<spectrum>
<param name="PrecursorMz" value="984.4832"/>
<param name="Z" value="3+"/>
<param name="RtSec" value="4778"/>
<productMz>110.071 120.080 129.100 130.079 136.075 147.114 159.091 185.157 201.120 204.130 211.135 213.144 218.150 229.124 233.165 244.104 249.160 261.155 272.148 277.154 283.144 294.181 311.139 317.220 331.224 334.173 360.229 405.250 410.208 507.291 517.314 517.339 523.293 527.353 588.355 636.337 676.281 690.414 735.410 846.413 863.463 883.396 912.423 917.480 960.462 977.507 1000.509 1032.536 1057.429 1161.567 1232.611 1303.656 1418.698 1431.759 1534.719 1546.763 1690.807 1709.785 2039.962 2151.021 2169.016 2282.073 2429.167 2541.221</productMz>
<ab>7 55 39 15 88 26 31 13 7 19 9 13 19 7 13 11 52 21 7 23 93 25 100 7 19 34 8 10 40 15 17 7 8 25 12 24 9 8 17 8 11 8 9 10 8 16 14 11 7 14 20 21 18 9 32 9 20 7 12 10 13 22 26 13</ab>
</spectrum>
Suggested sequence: FYVIFLENTDYDKAAEDESLAWLAK (prob. 99%)
PTMs: none
Theoretical neutral mass: 2950.4277 Da
Intensity explained: 53%
Peak labels: 120.080 [immonium F], 136.075 [immonium Y], 147.114 [y1], 159.091 [immonium W], 201.120 [y2-NH3], 218.150 [y2], 283.144 [a2], 311.139 [b2], 360.229 [internal-VIF], 410.208 [b3], 517.314 [y4], 523.293 [b4], 588.355 [y5], 846.413 [y15-H2O(2+)], 960.462 [b16(2+)], 1032.536 [y9], 1161.567 [y10], 1232.611 [y11], 1303.656 [y12], 1431.759 [y13], 1546.763 [y14], 2039.962 [y18], 2151.021 [y19-H2O], 2169.016 [y19], 2282.073 [y20], 2429.167 [y21]

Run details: The proteins had been digested by trypsin.